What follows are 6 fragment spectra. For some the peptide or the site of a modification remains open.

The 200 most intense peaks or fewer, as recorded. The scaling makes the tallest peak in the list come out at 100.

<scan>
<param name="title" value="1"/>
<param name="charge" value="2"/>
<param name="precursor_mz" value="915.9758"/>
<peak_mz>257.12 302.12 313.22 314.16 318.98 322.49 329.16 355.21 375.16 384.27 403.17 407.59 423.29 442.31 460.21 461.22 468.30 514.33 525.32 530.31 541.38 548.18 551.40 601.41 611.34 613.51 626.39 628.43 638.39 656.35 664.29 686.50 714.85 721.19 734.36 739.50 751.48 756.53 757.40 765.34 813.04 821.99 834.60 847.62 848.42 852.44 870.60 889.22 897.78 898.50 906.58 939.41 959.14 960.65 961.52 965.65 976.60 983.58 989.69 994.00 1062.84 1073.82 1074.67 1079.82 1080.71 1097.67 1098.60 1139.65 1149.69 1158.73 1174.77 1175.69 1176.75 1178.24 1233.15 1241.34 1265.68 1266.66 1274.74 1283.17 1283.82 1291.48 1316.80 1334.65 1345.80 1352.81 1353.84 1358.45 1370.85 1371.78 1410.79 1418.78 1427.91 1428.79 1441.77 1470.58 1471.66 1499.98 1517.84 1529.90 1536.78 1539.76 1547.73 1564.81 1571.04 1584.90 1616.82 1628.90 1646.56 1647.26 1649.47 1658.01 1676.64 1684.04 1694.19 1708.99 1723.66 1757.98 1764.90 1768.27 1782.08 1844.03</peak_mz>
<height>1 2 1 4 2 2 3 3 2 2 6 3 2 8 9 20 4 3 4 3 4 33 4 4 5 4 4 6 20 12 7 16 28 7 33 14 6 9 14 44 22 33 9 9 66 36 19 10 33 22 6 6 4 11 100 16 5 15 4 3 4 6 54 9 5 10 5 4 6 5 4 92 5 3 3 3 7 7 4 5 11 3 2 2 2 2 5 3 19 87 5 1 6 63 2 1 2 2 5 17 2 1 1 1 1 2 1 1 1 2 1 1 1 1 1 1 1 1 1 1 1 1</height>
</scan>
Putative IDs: unassigned
Precursor neutral mass: 1829.937 Da

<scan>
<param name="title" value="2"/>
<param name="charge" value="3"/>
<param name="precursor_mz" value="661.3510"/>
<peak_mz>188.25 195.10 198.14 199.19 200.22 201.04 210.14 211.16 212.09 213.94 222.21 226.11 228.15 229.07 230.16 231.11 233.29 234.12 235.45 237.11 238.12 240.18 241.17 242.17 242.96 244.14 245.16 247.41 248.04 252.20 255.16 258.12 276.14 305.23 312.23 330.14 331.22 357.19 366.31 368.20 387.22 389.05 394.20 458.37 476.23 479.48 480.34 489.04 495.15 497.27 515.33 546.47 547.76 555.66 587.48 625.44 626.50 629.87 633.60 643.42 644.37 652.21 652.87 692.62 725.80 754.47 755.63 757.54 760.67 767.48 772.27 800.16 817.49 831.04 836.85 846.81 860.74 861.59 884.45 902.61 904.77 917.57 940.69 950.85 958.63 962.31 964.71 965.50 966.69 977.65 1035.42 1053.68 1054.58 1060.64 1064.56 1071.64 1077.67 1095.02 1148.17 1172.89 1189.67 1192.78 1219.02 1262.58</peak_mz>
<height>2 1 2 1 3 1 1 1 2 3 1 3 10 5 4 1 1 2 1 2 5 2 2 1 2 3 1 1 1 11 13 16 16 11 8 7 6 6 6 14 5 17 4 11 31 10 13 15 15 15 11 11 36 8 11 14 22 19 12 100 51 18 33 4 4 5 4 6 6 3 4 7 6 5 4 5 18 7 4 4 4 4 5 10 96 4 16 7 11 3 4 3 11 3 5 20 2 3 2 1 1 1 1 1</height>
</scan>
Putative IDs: no reliable match
Precursor neutral mass: 1981.031 Da

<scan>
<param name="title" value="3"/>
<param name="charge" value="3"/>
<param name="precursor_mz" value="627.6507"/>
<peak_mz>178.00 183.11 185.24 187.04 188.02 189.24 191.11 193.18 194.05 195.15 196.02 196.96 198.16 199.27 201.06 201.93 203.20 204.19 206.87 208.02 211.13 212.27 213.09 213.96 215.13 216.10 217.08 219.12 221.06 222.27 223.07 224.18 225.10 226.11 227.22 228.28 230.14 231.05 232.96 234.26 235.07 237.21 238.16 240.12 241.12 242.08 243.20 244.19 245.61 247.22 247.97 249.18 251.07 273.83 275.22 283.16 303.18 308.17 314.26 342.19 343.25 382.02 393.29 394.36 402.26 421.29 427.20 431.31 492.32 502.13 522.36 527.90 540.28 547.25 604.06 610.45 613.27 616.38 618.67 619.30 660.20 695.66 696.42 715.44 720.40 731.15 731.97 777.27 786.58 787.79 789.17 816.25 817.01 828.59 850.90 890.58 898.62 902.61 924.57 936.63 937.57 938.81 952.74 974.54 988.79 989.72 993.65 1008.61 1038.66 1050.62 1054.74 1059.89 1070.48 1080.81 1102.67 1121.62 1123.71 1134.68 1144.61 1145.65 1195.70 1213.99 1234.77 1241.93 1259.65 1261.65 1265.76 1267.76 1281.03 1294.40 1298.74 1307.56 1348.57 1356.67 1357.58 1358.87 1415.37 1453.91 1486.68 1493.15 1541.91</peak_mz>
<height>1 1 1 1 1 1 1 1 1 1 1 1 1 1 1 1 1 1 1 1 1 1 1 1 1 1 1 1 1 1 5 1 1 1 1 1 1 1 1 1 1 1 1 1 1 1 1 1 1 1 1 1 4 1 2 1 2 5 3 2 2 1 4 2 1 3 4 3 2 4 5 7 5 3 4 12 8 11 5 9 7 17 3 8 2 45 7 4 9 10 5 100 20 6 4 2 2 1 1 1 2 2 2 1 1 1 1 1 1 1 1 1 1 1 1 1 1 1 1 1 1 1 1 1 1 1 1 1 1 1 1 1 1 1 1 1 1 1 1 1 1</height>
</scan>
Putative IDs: {"SYGLAAAIQEGAFDPDKK": "90%"}
Elemental formula: C84H129N21O28
Cleavages seen: 5 of 17
Organism: Staphylococcus aureus
Precursor neutral mass: 1879.930 Da
Matched peaks:
660.20 y12++
695.66 y13++
731.15 y14++
787.79 y15++
816.25 y16++
251.07 b2
308.17 b3
421.29 b4
492.32 b5
616.38 b7-H2O
522.36 b11-H2O++
223.07 a2
393.29 a4

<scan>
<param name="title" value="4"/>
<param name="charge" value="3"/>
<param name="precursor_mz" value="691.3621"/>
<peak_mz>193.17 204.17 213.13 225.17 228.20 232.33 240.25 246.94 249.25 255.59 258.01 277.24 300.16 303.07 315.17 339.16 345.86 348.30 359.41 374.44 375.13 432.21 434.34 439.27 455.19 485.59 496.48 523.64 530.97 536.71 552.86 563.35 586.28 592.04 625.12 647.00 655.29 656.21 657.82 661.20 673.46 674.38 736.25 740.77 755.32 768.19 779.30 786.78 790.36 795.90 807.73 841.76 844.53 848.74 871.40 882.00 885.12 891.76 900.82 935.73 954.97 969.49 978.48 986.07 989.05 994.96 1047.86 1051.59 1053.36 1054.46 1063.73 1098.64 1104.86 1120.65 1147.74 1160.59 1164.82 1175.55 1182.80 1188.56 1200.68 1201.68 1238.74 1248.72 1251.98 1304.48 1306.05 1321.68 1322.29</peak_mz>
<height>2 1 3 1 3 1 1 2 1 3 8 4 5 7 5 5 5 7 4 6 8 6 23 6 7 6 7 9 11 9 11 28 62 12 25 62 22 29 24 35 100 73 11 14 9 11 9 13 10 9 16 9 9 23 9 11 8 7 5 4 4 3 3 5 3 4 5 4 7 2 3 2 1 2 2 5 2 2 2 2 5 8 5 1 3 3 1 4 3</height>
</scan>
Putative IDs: unknown
Precursor neutral mass: 2071.064 Da

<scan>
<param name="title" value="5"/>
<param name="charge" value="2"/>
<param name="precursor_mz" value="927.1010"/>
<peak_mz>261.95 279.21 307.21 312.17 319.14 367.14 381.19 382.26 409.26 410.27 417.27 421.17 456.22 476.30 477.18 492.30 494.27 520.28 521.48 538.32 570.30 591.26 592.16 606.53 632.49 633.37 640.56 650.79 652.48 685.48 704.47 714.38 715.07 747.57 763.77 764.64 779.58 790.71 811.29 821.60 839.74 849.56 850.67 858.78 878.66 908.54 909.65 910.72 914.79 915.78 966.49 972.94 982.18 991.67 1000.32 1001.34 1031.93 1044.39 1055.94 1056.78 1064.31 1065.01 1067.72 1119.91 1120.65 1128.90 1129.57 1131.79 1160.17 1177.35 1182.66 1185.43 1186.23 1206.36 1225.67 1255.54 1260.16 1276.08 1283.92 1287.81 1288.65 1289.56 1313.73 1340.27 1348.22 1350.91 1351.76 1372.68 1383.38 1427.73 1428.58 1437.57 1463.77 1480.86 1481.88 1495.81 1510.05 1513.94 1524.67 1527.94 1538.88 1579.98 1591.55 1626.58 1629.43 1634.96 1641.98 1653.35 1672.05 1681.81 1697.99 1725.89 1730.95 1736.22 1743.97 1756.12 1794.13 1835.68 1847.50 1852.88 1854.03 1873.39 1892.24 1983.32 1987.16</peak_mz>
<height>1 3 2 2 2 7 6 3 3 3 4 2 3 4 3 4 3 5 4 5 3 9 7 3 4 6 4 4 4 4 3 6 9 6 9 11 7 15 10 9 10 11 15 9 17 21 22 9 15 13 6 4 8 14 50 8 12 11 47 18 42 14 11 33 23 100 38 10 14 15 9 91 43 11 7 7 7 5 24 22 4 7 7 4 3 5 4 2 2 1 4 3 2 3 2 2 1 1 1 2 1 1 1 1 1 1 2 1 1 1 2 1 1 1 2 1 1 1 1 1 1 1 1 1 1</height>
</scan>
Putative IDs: none found
Precursor neutral mass: 1852.187 Da

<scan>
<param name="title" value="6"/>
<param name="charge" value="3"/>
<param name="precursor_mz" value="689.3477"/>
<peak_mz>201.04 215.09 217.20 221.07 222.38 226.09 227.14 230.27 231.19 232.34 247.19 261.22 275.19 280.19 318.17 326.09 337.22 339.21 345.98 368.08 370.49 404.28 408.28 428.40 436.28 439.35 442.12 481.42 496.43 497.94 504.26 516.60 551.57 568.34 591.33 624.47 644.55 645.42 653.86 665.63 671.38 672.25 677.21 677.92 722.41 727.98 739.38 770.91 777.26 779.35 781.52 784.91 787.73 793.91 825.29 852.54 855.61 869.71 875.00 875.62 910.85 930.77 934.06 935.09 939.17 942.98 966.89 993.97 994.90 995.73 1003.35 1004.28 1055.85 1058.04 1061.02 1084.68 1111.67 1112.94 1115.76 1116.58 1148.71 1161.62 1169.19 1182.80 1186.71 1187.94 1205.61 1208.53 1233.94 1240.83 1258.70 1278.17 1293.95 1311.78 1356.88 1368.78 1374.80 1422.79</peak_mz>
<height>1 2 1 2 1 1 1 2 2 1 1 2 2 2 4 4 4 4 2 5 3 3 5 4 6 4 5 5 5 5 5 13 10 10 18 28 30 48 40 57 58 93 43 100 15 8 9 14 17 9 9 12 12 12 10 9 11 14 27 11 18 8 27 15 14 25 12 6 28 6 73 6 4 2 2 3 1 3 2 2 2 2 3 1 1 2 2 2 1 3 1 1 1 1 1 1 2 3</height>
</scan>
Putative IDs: unidentified
Precursor neutral mass: 2065.021 Da

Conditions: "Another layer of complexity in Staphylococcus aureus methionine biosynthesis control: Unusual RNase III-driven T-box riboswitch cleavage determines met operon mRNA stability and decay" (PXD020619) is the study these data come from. The sample material stems from Staphylococcus aureus subsp. aureus str. Newman. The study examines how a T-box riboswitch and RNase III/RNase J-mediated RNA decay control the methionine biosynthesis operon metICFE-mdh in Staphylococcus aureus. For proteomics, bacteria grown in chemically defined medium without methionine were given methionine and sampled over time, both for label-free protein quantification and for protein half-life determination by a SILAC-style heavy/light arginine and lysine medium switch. Protein digestion was performed with trypsin. Expect fragment mass errors of up to 0.5 m/z.